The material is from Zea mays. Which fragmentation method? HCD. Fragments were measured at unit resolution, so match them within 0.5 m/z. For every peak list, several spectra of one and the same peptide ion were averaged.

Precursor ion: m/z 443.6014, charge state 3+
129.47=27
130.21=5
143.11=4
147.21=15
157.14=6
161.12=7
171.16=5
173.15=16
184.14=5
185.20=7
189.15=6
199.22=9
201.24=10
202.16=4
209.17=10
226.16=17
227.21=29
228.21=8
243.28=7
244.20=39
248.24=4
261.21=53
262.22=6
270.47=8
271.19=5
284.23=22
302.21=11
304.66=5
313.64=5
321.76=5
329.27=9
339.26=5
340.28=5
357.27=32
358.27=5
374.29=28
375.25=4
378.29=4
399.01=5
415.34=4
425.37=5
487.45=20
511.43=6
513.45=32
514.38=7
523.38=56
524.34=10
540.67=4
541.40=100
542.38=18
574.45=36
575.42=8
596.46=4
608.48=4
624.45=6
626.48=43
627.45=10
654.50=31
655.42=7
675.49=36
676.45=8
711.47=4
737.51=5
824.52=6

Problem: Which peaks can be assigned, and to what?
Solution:
y(1) 147.21
y(2) 261.21
y(3) 374.29
y(4) 487.45
y(5) 574.45
y(6) 675.49
b(2) 244.20
b(3) 357.27
b(5) 541.40
b(6) 654.50
b(7)²⁺ 378.29
y(1)-NH3 130.21
b(2)-H2O 226.16
b(2)-NH3 227.21
b(3)-H2O 339.26
b(3)-NH3 340.28
b(5)-H2O 523.38
b(7)-H2O 737.51
b(8)-H2O 824.52
a(3) 329.27
b(3) 13C 358.27
y(3) 13C 375.25
b(5) 13C 542.38
y(5) 13C 575.42
b(6) 13C 655.42
y(6) 13C 676.45

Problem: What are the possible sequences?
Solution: {"SRIPSITSLINK": "99%"}

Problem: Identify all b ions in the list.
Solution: b2, b3, b5, b6 and b7.

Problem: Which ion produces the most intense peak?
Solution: You are looking at b(5) at m/z 541.40, which corresponds to the first 5 residues (SRIPS), charge 1+.

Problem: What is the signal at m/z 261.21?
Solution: The annotation at m/z 261.21 is y(2), which stands for the last 2 residues (NK), charge 1+.